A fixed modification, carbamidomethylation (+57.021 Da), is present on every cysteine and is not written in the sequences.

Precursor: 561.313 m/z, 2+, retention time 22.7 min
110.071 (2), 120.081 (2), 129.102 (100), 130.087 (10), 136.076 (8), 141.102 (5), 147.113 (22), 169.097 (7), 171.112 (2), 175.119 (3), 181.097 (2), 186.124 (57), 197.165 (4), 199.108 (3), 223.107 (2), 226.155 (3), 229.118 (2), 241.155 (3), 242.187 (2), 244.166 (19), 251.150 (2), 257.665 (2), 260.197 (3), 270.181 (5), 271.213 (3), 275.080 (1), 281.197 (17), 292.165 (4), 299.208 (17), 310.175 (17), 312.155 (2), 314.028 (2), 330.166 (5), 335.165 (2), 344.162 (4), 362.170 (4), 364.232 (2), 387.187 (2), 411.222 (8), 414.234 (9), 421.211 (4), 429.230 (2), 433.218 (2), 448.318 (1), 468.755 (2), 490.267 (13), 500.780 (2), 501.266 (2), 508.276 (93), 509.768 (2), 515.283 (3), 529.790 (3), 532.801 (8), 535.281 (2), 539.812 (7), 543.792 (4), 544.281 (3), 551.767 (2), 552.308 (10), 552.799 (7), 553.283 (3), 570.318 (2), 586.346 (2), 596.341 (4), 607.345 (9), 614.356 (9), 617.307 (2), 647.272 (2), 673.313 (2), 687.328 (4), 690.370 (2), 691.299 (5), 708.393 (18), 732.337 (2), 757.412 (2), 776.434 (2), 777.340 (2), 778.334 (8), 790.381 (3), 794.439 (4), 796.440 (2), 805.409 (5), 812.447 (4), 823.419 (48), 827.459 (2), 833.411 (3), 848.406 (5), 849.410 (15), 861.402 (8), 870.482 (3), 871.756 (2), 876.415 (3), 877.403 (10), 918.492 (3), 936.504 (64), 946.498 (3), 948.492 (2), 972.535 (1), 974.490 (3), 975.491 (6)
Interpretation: GKLDTVPTYK (very high, 99%)
Measured neutral mass: 1120.611 Da
Order taken from the database: none
Ion assignments: 129.102 (y1-H2O+) | 130.087 (y1-NH3+) | 136.076 (imm Y) | 147.113 (y1+) | 169.097 (b2-NH3+) | 171.112 (int(PT-CO)) | 181.097 (int(PT-H2O)) | 186.124 (b2+) | 199.108 (int(PT)) | 229.118 (int(LD)) | 242.187 (int(KL)) | 271.213 (a3+) | 281.197 (b3-H2O+) | 292.165 (y2-H2O+) | 299.208 (b3+) | 310.175 (y2+) | 312.155 (int(LDT-H2O)) | 330.166 (int(LDT)) | 344.162 (int(PTY-H2O)) | 362.170 (int(PTY)) | 411.222 (y3+) | 414.234 (b4+) | 468.755 (y8++) | 490.267 (y4-H2O+) | 508.276 (y4+) | 515.283 (b5+) | 532.801 (y9++) | 552.308 (precursor-H2O++) | 552.799 (precursor-NH3++) | 596.341 (b6-H2O+) | 607.345 (y5+) | 614.356 (b6+) | 708.393 (y6+) | 794.439 (b8-H2O+) | 805.409 (y7-H2O+) | 812.447 (b8+) | 823.419 (y7+) | 918.492 (y8-H2O+) | 936.504 (y8+)

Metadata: Recorded for this sample: run type: standard. Fragmented by HCD. Sample: chemically synthesised peptides.